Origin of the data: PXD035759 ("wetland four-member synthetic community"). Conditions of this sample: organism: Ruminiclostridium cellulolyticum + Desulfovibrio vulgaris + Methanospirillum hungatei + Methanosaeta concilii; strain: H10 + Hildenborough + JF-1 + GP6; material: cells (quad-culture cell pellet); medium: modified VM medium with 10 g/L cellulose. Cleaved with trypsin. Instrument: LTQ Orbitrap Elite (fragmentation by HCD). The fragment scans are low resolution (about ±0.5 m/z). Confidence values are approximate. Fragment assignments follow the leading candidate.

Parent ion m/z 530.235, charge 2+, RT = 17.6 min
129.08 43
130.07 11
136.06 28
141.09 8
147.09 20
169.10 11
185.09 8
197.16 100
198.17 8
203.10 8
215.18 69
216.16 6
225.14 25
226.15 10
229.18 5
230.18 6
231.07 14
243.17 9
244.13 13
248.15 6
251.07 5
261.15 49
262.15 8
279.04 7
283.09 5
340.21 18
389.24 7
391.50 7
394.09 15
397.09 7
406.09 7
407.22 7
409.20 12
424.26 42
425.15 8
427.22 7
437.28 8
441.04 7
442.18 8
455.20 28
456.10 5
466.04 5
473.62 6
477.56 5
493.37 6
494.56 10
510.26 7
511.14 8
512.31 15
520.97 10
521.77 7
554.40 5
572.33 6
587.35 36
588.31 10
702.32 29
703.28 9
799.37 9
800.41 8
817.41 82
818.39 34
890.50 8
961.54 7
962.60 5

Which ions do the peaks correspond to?
129.08 y1-18 | 136.06 imm(Y) | 147.09 y1 | 215.18 a2 | 225.14 b2-18 | 243.17 b2 | 244.13 y2-17 | 261.15 y2 | 340.21 b3-18 | 407.22 y3-17 | 409.20 y6^2 | 424.26 y3 | 425.15 y3 M+1 | 455.20 b4-18 | 456.10 b4-18 M+1 | 587.35 y4 | 588.31 y4 M+1 | 702.32 y5 | 703.28 y5 M+1 | 799.37 b6 | 817.41 y6 | 818.39 y6 M+1

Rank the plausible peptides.
EIDDYYNK (confidence 0.99)

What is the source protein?
Uncharacterized protein (Ccel_1637, B8I2J5, Ruminiclostridium cellulolyticum), residues 118 to 125.

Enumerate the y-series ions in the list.
y1, y2, y3, y4, y5 and y6.